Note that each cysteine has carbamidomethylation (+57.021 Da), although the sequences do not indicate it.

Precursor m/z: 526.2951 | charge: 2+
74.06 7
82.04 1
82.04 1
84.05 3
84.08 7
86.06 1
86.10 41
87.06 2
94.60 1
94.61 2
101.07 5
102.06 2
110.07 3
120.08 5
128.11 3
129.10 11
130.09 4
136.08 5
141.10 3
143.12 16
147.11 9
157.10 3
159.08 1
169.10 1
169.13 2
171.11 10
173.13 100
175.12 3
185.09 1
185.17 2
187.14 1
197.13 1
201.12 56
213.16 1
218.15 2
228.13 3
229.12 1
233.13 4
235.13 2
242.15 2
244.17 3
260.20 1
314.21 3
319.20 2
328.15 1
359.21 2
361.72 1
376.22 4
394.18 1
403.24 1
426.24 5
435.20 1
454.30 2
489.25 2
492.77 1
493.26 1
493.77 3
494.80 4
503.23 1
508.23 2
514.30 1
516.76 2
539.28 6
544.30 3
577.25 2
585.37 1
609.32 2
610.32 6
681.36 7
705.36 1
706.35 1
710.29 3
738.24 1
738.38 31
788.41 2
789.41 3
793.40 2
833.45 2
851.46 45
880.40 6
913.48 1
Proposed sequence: TVLGAAYGTAK, 0.99
Modifications: none; Chemical formula: C47H78N12O15; Precursor error: +4.5 ppm; Share of listed intensity explained: 78%; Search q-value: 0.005; From protein: V-type proton ATPase 16 kDa proteolipid subunit c 2 (vha-2, C0HLB3); Protein positions: 29-39
Peak annotations: a1 (74.06); immonium K-17 (84.08); immonium L/I (86.10); y1-18 (129.10); y1-17 (130.09); immonium Y (136.08); int(LG-28) (143.12); y1 (147.11); int(GT) (159.08); int(LG) (171.11); a2 (173.13); int(VL-28) (185.17); b2 (201.12); int(VL) (213.16); y2 (218.15); int(LGA) (242.15); b3 (314.21); y3 (319.20); y4 (376.22); y9^2 (426.24); y5 (539.28); y6 (610.32); y7 (681.36); y8 (738.38); y9-18 (833.45); y9 (851.46)

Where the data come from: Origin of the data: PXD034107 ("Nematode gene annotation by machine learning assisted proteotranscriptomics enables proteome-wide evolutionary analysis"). Material from Caenorhabditis elegans was analysed. Recorded for this sample: fraction: gel slice 7. Digestion of the proteins employed trypsin. The measurements used Q Exactive as the mass spectrometer and HCD for fragmentation.